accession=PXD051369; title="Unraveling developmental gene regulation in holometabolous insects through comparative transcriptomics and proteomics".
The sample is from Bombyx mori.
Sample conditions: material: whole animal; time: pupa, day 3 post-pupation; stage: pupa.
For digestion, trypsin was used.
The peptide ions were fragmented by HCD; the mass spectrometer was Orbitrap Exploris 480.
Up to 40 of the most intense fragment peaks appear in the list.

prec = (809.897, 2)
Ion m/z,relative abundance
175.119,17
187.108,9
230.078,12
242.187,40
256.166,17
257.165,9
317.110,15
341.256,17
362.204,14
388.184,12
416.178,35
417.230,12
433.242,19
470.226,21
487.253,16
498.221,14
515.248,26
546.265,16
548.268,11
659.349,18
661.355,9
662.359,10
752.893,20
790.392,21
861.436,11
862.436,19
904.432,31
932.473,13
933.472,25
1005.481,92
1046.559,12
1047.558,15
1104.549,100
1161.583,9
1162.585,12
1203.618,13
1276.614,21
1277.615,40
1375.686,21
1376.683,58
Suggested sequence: VSDNVVTNMLENQR
Reliability: secure
Next best: nothing close
Modifications: none; Calculated mass: 1617.7781 Da; Share of listed intensity explained: 50%; Species: Bombyx mori; Observed mass: 1617.779 Da
Marked peaks: 175.119: y1, 187.108: b2, 230.078: DN internal, 317.110: SDN internal, 388.184: a4, 416.178: b4, 487.253: a5, 498.221: b5-NH3, 515.248: b5, 546.265: y4, 659.349: y5, 790.392: y6, 904.432: y7, 1005.481: y8, 1104.549: y9, 1203.618: y10